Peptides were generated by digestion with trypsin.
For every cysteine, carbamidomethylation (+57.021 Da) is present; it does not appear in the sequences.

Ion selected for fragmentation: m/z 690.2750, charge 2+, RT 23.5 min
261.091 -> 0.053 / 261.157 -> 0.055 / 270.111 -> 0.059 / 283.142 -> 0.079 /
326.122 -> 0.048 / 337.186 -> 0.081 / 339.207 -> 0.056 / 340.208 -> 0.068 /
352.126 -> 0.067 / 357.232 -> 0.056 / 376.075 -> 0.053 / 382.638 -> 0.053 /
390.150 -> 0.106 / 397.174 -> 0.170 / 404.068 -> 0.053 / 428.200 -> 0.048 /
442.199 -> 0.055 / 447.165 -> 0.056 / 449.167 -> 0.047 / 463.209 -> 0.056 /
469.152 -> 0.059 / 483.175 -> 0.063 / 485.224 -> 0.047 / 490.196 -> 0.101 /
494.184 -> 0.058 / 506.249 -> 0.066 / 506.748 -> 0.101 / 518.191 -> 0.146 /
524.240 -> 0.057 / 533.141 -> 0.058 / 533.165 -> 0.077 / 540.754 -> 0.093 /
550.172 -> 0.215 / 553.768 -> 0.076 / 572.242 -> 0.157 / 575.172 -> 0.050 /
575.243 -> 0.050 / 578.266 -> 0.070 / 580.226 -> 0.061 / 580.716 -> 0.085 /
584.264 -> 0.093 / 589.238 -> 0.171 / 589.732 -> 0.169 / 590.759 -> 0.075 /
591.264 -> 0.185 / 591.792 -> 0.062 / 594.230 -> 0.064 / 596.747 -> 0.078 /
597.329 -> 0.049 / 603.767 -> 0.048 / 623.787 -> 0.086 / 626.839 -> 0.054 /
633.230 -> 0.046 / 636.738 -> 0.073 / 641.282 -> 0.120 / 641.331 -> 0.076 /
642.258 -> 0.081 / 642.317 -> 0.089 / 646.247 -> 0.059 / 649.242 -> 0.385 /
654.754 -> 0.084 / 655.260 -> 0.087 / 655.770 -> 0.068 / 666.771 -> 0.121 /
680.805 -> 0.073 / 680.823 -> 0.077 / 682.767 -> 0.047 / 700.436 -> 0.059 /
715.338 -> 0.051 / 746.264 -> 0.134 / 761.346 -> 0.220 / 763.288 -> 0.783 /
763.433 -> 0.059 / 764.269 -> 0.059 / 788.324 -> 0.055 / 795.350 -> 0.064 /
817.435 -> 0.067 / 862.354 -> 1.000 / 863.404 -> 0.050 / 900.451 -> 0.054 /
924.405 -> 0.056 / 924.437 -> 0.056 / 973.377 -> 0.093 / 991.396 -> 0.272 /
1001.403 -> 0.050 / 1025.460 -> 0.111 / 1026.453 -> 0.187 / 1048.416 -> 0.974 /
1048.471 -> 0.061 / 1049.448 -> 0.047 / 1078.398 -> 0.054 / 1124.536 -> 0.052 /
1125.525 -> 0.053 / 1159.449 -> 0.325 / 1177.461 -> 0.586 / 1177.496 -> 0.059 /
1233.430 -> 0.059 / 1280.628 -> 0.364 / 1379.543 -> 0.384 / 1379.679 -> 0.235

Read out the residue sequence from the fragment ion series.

At charge 2+, a precursor m/z of 690.2750 gives a neutral mass of 1378.535 Da.

y series from the C-terminal end, starting value H2O + H+ (19.018):
y ion 550.172: +531.154 = residues not identified by this step
y ion 649.242: +99.070 = V
y ion 763.288: +114.046 = N
y ion 862.354: +99.066 = V
y ion 991.396: +129.042 = E
y ion 1048.416: +57.020 = G
y ion 1177.461: +129.045 = E
From the last y ion to the whole peptide (MH+): 202.08 = maybe A + M, or T + T; order not shown

b series from the N-terminal end, starting value H+ (1.007):
b ion 518.191: +517.184 = residues not identified by this step
b ion 1233.430: +715.239 = residues not identified by this step
The whole peptide (MH+ - H2O) lies 128.10 above the last b ion, matching K

Between the cleavages of b 1233.430 and y 550.172, by the precursor mass: 403.05 = residues not identified by this step

These steps get as far as <202.08>EGEVNV<403.05>K, leaving the gaps open.

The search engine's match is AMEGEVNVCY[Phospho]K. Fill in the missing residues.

Gap 202.08 -> AM (202.078)
Gap 403.05 -> C[Carbamidomethyl]Y[Phospho] (403.060)
Whole peptide: calculated 1378.530 Da, measured 1378.535.

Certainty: near certain, 99%
Peaks accounted for:
550.172 y3
649.242 y4
763.288 y5
862.354 y6
991.396 y7
1048.416 y8
1177.461 y9
589.238 y9²⁺
654.754 y10²⁺
518.191 b5
1233.430 b10
533.141 y3-NH3
746.264 y5-NH3
1159.449 y9-H2O
580.226 y9-H2O²⁺
580.716 y9-NH3²⁺
646.247 y10-NH3²⁺
973.377 b9-NH3
490.196 a5
641.282 precursor-H3PO4²⁺
1379.543 precursor
261.091 int. ME
376.075 int. CY[Phospho]-CO
404.068 int. CY[Phospho]
655.260 y10²⁺ isotope